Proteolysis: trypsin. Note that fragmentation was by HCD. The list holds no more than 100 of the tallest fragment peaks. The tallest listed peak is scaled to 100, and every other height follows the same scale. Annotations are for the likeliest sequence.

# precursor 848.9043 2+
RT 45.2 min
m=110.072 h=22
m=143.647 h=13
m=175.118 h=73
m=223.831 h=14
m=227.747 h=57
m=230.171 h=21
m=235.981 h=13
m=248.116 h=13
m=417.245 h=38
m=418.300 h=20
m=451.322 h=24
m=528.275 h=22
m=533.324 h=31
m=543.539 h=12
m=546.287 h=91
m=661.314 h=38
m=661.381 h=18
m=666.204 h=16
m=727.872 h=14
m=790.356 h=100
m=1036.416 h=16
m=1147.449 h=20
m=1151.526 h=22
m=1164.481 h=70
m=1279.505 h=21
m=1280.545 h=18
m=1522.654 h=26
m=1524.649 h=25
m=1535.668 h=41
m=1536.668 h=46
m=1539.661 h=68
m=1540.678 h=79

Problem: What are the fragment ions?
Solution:
- 175.118: y1 +R
- 417.245: y3 +LE
- 546.287: y4 +E
- 661.314: y5 +D
- 790.356: y6 +E
- 1036.416: y8 +MD
- 1164.481: y9 +Q
- 1279.505: y10 +D
- 418.300: b1 +(tmtpro)-L
- 533.324: b2 +D
- 661.381: b3 +Q
- 1151.526: b7
- 528.275: y4-18
- 1147.449: y9-17

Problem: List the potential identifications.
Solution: (tmtpro)-LDQMDEDELER
ID confidence: near certain, 99%

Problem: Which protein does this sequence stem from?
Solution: Thioredoxin domain-containing protein 9 (TXNDC9, O14530), residues 36 to 46.